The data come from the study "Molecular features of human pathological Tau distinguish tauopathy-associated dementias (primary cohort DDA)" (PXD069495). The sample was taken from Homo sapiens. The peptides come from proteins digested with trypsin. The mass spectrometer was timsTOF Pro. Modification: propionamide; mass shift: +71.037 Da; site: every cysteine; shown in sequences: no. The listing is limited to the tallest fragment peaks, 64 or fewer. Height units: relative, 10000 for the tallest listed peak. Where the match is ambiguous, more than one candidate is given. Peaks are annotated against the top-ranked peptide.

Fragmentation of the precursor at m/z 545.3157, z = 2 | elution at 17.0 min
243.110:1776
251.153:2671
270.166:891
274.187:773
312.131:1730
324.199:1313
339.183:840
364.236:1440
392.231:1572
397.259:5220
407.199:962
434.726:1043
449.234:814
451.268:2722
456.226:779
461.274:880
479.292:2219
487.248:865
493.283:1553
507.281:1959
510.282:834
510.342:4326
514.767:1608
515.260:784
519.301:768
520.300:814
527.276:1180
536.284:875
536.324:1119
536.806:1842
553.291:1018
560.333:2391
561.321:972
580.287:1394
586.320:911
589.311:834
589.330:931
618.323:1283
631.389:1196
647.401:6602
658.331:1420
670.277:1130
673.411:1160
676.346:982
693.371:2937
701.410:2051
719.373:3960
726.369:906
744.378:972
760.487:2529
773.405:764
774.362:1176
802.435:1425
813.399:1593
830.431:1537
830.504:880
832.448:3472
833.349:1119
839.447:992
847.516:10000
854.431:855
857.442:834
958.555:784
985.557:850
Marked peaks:
m/z 243.110: b2
m/z 251.153: internal LH
m/z 312.131: b3-H2O
m/z 364.236: internal LHL
m/z 397.259: y3
m/z 451.268: internal SLHL
m/z 479.292: y8-H2O^2+
m/z 510.342: y4
m/z 536.806: prec-NH3^2+
m/z 580.287: b5
m/z 647.401: y5
m/z 676.346: b6-NH3
m/z 693.371: b6
m/z 760.487: y6
m/z 802.435: a7
m/z 813.399: b7-NH3
m/z 830.431: b7
m/z 847.516: y7
m/z 958.555: y8-NH3
Best hit: NQSLHLHLK
Estimated confidence: 99%
Also possible: none close
Mods: none; Monoisotopic mass: 1088.6091 Da; Bonds covered: 6 of 8; Protein match: Synaptojanin-1 (SYNJ1, O43426); Location: 161-169; Order not fixed by the main ion series: N1-Q2, L8-K9